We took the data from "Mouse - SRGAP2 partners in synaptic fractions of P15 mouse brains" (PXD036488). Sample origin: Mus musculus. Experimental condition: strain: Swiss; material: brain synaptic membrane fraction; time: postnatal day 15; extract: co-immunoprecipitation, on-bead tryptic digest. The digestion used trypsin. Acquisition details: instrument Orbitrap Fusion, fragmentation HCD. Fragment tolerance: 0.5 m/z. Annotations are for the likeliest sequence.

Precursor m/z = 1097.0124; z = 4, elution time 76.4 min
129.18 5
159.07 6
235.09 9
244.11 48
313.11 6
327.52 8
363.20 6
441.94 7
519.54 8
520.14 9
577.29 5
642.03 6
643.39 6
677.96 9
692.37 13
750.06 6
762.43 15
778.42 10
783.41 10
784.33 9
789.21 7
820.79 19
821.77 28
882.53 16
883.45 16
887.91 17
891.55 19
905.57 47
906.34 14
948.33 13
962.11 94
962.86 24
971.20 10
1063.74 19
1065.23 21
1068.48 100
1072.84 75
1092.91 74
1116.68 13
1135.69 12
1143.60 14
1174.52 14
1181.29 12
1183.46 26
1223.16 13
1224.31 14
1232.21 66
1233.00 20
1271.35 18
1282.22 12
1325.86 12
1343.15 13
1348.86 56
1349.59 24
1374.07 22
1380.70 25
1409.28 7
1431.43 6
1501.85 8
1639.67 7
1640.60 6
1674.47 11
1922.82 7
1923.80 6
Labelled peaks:
m/z 244.11: y2
m/z 327.52: y5(2+)
m/z 783.41: y6
m/z 882.53: y7
m/z 441.94: y7(2+)
m/z 520.14: y9(2+)
m/z 577.29: y10(2+)
m/z 642.03: y11(2+)
m/z 692.37: y12(2+)
m/z 750.06: y13(2+)
m/z 1232.21: y21(2+)
m/z 821.77: y21(3+)
m/z 1374.07: y24(2+)
m/z 1431.43: y25(2+)
m/z 677.96: b11(2+)
m/z 1639.67: b14
m/z 820.79: b14(2+)
m/z 905.57: b16(2+)
m/z 1922.82: b17
m/z 962.11: b17(2+)
m/z 1501.85: b26(2+)
m/z 1674.47: b29(2+)
m/z 1116.68: b29(3+)
m/z 1325.86: b35(3+)
m/z 129.18: y1-H2O
m/z 313.11: y3-H3PO4
m/z 643.39: y12-H3PO4(2+)
m/z 1174.52: y20-H2O(2+)
m/z 1223.16: y21-H2O(2+)
m/z 789.21: y21-H3PO4(3+)
m/z 1348.86: b36-H3PO4(3+)
m/z 1135.69: b30(3+) or y10-H2O
m/z 1183.46: y20(2+) or y21-H3PO4(2+)
m/z 1072.84: parent-H3PO4(4+)
m/z 1092.91: parent-H2O(4+)
m/z 1640.60: b14 M+1
m/z 1923.80: b17 M+1
Candidate sequences:
1. ASDDWWEGRHNGIDGLIPHQYIVVQDTEDGVVERSS[+79.9663]PK (probable, 85%)
2. ASDDWWEGRHNGIDGLIPHQYIVVQDTEDGVVERS[+79.9663]SPK (unlikely, 10%)
The fragments leave the site open.
PTMs: phosphorylation on S36; Chemical formula: C188H283N54O66P; Calculated monoisotopic mass: 4384.0186 Da; Precursor mass error: +0.4 ppm; Explained intensity: 62%; Bond coverage: 15 of 37; Organism: Mus musculus; Residues whose order the peaks leave open: A1-N11, G12-I13, G15-L16, P18-Q25, G30-V31, R34-S35, P37-K38